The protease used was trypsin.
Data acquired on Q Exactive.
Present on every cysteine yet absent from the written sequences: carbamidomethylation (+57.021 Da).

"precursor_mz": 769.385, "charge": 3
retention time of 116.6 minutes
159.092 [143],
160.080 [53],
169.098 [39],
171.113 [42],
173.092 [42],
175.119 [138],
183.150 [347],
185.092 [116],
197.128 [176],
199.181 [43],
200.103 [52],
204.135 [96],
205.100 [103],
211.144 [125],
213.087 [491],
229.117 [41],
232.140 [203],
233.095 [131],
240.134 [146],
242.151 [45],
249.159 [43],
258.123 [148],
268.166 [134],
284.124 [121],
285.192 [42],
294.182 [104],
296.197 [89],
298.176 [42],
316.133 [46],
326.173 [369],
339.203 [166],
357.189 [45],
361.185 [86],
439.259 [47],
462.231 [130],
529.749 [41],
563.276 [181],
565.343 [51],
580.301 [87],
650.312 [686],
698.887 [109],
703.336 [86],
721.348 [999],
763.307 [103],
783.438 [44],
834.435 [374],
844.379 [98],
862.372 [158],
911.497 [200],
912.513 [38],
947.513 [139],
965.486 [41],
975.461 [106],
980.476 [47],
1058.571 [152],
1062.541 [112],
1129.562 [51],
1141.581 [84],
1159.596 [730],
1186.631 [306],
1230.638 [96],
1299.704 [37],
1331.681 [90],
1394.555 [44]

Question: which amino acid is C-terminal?
That is arginine (R).

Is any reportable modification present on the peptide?
The answer is no.

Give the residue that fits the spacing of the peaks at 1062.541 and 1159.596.
Observed difference: 97.055. Matching residue: proline (P). Residue mass: 97.053.

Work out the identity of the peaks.
* 159.092 = Imm-W
* 169.098 = internal AP
* 173.092 = internal TA
* 175.119 = y1
* 185.092 = internal PD-CO
* 205.100 = a2
* 213.087 = internal PD
* 229.117 = internal DL
* 232.140 = y2
* 233.095 = b2
* 284.124 = internal APD
* 316.133 = b3-H2O
* 326.173 = internal PDL
* 361.185 = y3
* 462.231 = y4
* 563.276 = y5
* 580.301 = y11 2+
* 650.312 = y6
* 703.336 = y7-H2O
* 721.348 = y7
* 763.307 = b7
* 834.435 = y8
* 862.372 = b8
* 947.513 = y9
* 975.461 = b9
* 1062.541 = y10
* 1141.581 = y11-H2O
* 1159.596 = y11
* 1230.638 = y12
* 1331.681 = y13

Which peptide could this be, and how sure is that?
MTTADGWVLTAPDLLASTTEGR (secure)
Probable co-eluting peptide: AAPIGAFGAFAFTIGK (2+, m/z 769.92): y2 204.135, b3 240.134, y7 783.438, y9 911.497, y10 1058.571, y12 1186.631, y13 1299.704